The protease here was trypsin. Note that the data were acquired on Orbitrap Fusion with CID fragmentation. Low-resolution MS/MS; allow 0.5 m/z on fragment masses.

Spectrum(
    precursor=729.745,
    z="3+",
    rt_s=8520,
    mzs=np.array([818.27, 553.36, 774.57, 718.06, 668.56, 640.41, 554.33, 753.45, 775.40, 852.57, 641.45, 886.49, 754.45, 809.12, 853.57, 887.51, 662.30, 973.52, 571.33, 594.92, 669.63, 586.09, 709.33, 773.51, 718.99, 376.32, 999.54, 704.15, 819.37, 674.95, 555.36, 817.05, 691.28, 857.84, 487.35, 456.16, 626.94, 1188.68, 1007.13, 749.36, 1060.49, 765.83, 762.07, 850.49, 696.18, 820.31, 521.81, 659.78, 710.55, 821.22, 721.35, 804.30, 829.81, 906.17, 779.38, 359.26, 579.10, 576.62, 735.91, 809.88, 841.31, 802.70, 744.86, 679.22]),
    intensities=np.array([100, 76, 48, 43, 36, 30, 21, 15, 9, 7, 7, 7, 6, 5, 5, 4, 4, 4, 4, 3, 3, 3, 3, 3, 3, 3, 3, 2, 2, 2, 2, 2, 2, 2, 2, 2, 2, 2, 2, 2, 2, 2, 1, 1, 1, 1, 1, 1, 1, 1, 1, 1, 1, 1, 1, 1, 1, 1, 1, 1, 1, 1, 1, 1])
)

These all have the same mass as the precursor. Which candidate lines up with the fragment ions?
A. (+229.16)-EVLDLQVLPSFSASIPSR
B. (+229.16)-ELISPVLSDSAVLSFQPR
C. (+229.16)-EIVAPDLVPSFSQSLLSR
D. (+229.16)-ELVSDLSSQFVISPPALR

Best fit: D
The b and y ion matches total 3 for A, 1 for B, 4 for C and 15 for D.

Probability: 99%
Interpreted peaks: y5 = 553.36, y5 isotope = 554.33, b3 = 571.33, b9²⁺ = 594.92, y6 = 640.41, y6 isotope = 641.45, b10²⁺ = 668.56, b11²⁺ = 718.06, y7 = 753.45, y7 isotope = 754.45, b5 = 773.51, b12²⁺ = 774.57, b13²⁺ = 818.27, y8 = 852.57, y8 isotope = 853.57, b6 = 886.49, b6 isotope = 887.51, b7 = 973.52, y9 = 999.54